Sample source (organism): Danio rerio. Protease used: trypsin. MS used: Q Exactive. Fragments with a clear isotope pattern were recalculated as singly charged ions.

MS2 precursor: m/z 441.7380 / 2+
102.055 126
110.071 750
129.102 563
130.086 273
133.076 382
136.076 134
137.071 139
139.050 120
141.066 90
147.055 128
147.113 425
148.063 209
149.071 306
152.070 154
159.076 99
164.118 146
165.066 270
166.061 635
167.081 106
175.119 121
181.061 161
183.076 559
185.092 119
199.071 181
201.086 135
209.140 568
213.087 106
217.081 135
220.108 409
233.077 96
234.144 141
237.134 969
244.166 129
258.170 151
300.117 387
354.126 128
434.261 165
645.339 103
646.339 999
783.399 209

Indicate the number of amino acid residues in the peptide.
Number of residues: 8.

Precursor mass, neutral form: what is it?
Taking the proton mass 1.00728 off the m/z and then multiplying by 2 gives 881.461 Da.

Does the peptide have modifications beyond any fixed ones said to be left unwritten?
Modifications to report: none.

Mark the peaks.
  147.11 y1
  234.14 y2
  434.26 y4
  646.34 y6
  783.40 y7
  237.13 b2
  129.10 y1-H2O
  130.09 y1-NH3
  209.14 a2
  185.09 int(PD-CO)
  213.09 int(PD)
  300.12 int(PDS)
  110.07 imm. H

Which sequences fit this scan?
VHPDSLSK
Probability correct: 98%